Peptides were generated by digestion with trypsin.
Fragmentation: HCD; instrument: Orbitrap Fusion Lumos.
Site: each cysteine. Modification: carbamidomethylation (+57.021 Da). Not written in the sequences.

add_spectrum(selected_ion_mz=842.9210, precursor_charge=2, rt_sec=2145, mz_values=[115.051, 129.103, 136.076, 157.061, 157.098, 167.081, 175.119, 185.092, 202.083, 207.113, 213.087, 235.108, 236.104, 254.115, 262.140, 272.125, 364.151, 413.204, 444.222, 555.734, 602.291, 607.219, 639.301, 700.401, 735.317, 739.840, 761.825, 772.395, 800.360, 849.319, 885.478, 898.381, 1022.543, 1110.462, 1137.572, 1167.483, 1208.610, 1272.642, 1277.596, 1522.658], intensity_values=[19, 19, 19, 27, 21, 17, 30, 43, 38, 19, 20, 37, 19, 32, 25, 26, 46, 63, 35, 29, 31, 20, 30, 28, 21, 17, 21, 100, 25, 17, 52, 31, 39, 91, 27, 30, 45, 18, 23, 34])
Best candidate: YGE(me)IADHLGLSAPGDR
Match probability: 40%
Alternatives: anything else (prob. 60%)
Annotated peaks:
y1	175.119
y4	444.222
y6	602.291
y8	772.395
y9	885.478
y10	1022.543
y11	1137.572
y12	1208.610
b3	364.151
b7	800.360
immonium Y	136.076